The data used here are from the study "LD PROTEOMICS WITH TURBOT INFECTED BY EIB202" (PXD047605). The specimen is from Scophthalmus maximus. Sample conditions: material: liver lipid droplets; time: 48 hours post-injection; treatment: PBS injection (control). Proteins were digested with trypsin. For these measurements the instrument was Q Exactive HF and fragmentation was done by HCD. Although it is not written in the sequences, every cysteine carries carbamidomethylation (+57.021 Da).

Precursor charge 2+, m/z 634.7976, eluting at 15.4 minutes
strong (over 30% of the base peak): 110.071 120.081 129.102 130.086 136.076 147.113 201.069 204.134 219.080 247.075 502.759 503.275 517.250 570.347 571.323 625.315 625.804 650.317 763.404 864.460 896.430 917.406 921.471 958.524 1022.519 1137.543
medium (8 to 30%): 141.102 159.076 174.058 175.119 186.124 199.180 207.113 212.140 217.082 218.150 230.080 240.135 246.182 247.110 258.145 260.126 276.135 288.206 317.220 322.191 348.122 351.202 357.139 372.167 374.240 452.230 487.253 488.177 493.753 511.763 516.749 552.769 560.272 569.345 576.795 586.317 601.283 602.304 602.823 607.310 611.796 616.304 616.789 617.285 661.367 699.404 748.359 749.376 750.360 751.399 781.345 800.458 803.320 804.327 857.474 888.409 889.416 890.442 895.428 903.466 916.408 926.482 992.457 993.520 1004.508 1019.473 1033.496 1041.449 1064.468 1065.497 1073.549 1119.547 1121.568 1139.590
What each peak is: 147.113 -> y1 +K, 246.182 -> y2 +V, 374.240 -> y3 +Q, 650.317 -> y5 +M[+15.9949]E, 763.404 -> y6 +I, 921.471 -> y8 +GT, 1022.519 -> y9 +T, 511.763 -> y9++, 1137.543 -> y10 +D, 247.075 -> b2 +MD, 348.122 -> b3 +T, 129.102 -> y1-H2O, 130.086 -> y1-NH3, 586.317 -> y5-CH4SO, 699.404 -> y6-CH4SO, 857.474 -> y8-CH4SO, 903.466 -> y8-H2O, 452.230 -> y8-H2O++, 958.524 -> y9-CH4SO, 1004.508 -> y9-H2O, 502.759 -> y9-H2O++, 1073.549 -> y10-CH4SO, 560.272 -> y10-H2O++, 488.177 -> b5-H2O, 219.080 -> a2, 260.126 -> int TGT
Best candidate: MDTGTIM[+15.9949]EQVK, 99%
PTMs: oxidation on M7
Monoisotopic mass: 1267.5788 Da
Error: +1.4 ppm
Matched intensity: 40%
Bond coverage: 8 of 10
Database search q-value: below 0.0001
Stretches of unproven order: G4-T5, M7-E8